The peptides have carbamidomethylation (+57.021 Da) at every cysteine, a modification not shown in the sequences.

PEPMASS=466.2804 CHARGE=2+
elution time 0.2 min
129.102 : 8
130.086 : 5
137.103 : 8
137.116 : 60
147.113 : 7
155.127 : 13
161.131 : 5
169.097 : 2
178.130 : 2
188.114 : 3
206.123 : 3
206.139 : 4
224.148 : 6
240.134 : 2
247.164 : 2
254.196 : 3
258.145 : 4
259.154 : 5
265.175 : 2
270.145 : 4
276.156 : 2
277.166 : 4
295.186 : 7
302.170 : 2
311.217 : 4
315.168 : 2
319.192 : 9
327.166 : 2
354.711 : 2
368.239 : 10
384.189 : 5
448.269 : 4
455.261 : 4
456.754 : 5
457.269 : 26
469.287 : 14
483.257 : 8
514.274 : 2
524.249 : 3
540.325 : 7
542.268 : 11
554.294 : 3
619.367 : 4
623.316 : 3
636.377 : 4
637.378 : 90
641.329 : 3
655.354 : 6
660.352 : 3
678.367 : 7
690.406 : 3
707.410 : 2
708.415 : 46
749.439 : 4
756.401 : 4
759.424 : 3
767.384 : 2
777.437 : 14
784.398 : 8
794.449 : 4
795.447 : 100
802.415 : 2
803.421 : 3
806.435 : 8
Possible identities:
* K(+8.01)SAPATGGVK(+8.01) (99%)
Monoisotopic mass: 930.5469 Da | Precursor error: -0.7 ppm | Bond coverage: 9 of 9 | Measured neutral mass: 930.546 Da
Assigned peaks: 137.116 -> y1-H2O | 155.127 -> y1 | 169.097 -> int AP | 206.139 -> b2-H2O | 224.148 -> b2 | 240.134 -> int APA | 254.196 -> y2 | 270.145 -> int PAT | 295.186 -> b3 | 302.170 -> b7-H2O++ | 311.217 -> y3 | 315.168 -> int TGGV | 319.192 -> y7++ | 327.166 -> int SAPA | 354.711 -> y8++ | 368.239 -> y4 | 384.189 -> int PATGG | 469.287 -> y5 | 483.257 -> int PATGGV | 540.325 -> y6 | 619.367 -> y7-H2O | 637.378 -> y7 | 660.352 -> b8-H2O | 678.367 -> b8 | 690.406 -> y8-H2O | 708.415 -> y8 | 749.439 -> a9 | 759.424 -> b9-H2O | 777.437 -> b9 | 795.447 -> y9

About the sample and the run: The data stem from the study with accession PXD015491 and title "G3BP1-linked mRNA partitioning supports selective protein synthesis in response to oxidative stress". Organism: Homo sapiens. Sample details: strain: PC-3; material: cells; extract: streptavidin pull-down of APEX-biotinylated proteins; silac mix: light empty-vector APEX control and heavy APEX-G3BP1. Proteolytic enzyme: trypsin. Instrument: Orbitrap Fusion Lumos (fragmentation by HCD).